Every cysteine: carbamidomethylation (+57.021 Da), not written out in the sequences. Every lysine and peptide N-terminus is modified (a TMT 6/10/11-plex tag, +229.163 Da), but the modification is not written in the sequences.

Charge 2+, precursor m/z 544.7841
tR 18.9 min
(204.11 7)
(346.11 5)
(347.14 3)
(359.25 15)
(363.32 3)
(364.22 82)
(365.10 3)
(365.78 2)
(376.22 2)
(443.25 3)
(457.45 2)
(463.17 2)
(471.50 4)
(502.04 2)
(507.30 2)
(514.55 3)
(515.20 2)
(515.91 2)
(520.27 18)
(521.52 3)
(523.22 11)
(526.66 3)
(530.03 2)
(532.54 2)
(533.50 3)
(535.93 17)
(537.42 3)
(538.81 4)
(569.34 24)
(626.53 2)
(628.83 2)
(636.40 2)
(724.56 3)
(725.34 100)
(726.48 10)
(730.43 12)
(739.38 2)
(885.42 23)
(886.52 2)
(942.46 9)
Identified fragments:
204.11  y2 +GQ
364.22  y3 +C
520.27  y5 +GV
730.43  y7 +PI
359.25  b1 +E
569.34  b3 +PI
725.34  b5 +GV
885.42  b6 +C
942.46  b7 +G
346.11  y3-H2O
535.93  p-H2O++
365.10  y3 13C
726.48  b5 13C
886.52  b6 13C
Assignment: EPIGVCGQ, 0.99
PTMs: only the fixed ones | Formula: C43[13C]4H78N11[15N]O15S | Calculated monoisotopic mass: 1087.5535 Da | Error: +0.1 ppm | Matched intensity: 82% | Backbone bonds with an ion: 5 of 7 | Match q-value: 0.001 | Measured neutral mass: 1087.554 Da | Peptide ends: one end was not made by the enzyme

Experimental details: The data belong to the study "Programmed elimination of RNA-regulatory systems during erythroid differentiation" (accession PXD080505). The study covers Homo sapiens and Mus musculus. For digestion, trypsin was used. The method of fragmentation was CID. Low-resolution MS/MS; allow 0.5 m/z on fragment masses.